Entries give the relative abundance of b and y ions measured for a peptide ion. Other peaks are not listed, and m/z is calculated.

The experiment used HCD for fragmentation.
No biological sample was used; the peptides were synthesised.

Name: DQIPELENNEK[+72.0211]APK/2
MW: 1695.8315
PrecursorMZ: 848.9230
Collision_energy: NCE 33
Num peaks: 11
147.1128 211 y1
244.0928 27 b2
244.1656 999 y2
357.1768 20 b3
454.2296 129 b4
583.2722 96 b5
670.8383 39 y11^2+
696.3563 21 b6
758.4043 443 y6
1340.6692 474 y11
1453.7533 220 y12

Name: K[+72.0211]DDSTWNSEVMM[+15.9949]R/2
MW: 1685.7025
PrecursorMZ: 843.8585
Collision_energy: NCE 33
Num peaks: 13
175.1190 999 y1
316.1503 418 b2
322.1544 71 y2
431.1772 380 b3
453.1948 120 y3
552.2632 110 y4
768.3379 140 y6
882.3808 195 y7
919.3792 133 b7
1068.4601 185 y8
1169.5078 123 y9
1256.5398 140 y10
1371.5668 107 y11

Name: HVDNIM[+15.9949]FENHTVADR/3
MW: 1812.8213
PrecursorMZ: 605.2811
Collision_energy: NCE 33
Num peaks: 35
175.1190 820 y1
237.1346 930 b2
290.1459 119 y2
290.1479 119 b5^2+
349.6826 215 y6^2+
352.1616 100 b3
361.1830 302 y3
363.6656 112 b6^2+
406.7041 125 y7^2+
460.2514 495 y4
466.2045 306 b4
471.2254 36 y8^2+
544.7596 129 y9^2+
561.2991 999 y5
579.2885 569 b5
618.2773 143 y10^2+
627.2720 40 b10^2+
674.8193 69 y11^2+
677.7959 38 b11^2+
698.3580 390 y6
726.3239 305 b6
727.3301 87 b12^2+
731.8408 57 y12^2+
762.8486 44 b13^2+
789.3543 254 y13^2+
812.4009 564 y7
820.3621 24 b14^2+
838.8885 103 y14^2+
873.3923 85 b7
941.4435 388 y8
1002.4349 79 b8
1088.5120 557 y9
1116.4779 144 b9
1235.5474 148 y10
1348.6315 20 y11

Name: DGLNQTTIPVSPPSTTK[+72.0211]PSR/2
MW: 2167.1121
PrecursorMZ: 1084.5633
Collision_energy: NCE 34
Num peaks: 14
175.1190 38 y1
286.1397 38 b3
359.2037 59 y3
400.1827 36 b4
528.2413 44 b5
559.3198 18 y4
629.2889 18 b6
945.5000 30 y8
1042.5527 211 y9
1129.5848 105 y10
1325.7059 999 y12
1438.7900 58 y13
1539.8376 62 y14
1640.8854 53 y15

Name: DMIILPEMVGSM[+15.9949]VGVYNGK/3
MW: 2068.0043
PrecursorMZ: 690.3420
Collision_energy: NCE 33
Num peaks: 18
147.1128 236 y1
204.1343 180 y2
247.0747 999 b2
318.1772 299 y3
360.1588 962 b3
473.2428 378 b4
481.2405 447 y4
580.3090 94 y5
586.3269 75 b5
637.3304 604 y6
736.3988 281 y7
742.3496 193 y14^2+
883.4342 67 y8
970.4662 121 y9
1027.4877 551 y10
1126.5562 159 y11
1257.5966 114 y12
1483.6920 79 y14

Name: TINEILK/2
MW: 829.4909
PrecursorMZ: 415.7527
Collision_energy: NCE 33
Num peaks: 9
147.1128 927 y1
215.1390 80 b2
260.1969 417 y2
329.1819 610 b3
373.2809 114 y3
458.2245 999 b4
502.3235 284 y4
571.3086 251 b5
684.3926 12 b6

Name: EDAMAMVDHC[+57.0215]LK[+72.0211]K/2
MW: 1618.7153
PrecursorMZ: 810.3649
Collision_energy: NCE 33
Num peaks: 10
147.1128 211 y1
245.0768 483 b2
316.1139 999 b3
347.2289 314 y2
447.1544 160 b4
460.3130 123 y3
518.1915 190 b5
649.2320 59 b6
748.3004 16 b7
1000.3863 36 b9

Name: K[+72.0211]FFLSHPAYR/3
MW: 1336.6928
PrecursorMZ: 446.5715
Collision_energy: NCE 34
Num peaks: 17
175.1190 162 y1
253.6397 126 y4^2+
322.1692 133 y5^2+
338.1823 112 y2
348.1918 120 b2
365.6852 74 y6^2+
409.2194 160 y3
422.2272 72 y7^2+
495.2602 102 b3
495.7614 52 y8^2+
506.2722 999 y4
569.2957 25 y9^2+
608.3442 12 b4
643.3311 113 y5
730.3631 351 y6
843.4471 189 y7
990.5156 25 y8

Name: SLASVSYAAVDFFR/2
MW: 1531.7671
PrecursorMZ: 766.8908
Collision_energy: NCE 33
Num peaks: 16
175.1190 127 y1
201.1234 562 b2
272.1605 200 b3
322.1874 45 y2
359.1925 85 b4
458.2609 10 b5
469.2558 312 y3
584.2827 107 y4
683.3511 107 y5
754.3882 234 y6
825.4254 380 y7
988.4887 340 y8
1075.5208 999 y9
1174.5891 213 y10
1261.6212 247 y11
1332.6583 179 y12

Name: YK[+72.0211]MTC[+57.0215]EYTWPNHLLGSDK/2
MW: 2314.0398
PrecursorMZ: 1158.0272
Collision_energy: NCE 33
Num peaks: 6
147.1128 246 y1
364.1867 999 b2
406.1932 276 y4
519.2773 386 y5
980.5160 721 y9
1267.6429 194 y11

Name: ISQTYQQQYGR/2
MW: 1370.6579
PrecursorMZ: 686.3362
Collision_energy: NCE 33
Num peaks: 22
175.1190 97 y1
201.1234 103 b2
232.1404 295 y2
329.1819 40 b3
390.1934 16 y6^2+
395.2037 325 y3
430.2296 62 b4
471.7250 14 y7^2+
522.2489 8 y8^2+
523.2623 302 y4
586.2782 6 y9^2+
593.2930 12 b5
629.7942 6 y10^2+
651.3209 522 y5
721.3515 11 b6
779.3795 710 y6
849.4101 6 b7
942.4428 880 y7
977.4687 5 b8
1043.4905 999 y8
1171.5491 213 y9
1258.5811 332 y10

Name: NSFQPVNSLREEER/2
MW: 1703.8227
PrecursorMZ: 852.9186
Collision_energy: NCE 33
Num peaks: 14
175.1190 999 y1
202.0822 638 b2
304.1616 905 y2
349.1506 653 b3
433.2041 280 y3
477.2092 152 b4
562.2467 121 y4
614.8177 406 y10^2+
752.3812 221 y12^2+
795.8972 117 y13^2+
831.4319 150 y6
1228.6281 276 y10
1401.6757 543 b12
1530.7183 236 b13

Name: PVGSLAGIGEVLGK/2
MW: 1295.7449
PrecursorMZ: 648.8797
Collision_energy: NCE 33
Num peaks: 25
147.1128 75 y1
197.1284 447 b2
204.1343 291 y2
254.1499 230 b3
317.2183 271 y3
341.1819 247 b4
416.2867 170 y4
454.2660 95 b5
525.3031 82 b6
545.3293 54 y5
582.3246 49 b7
600.3533 4 y13^2+
602.3508 348 y6
695.4086 57 b8
715.4349 101 y7
752.4301 24 b9
772.4564 511 y8
843.4935 528 y9
881.4727 106 b10
956.5775 201 y10
980.5411 68 b11
1043.6095 143 y11
1093.6252 10 b12
1100.6310 999 y12
1199.6995 221 y13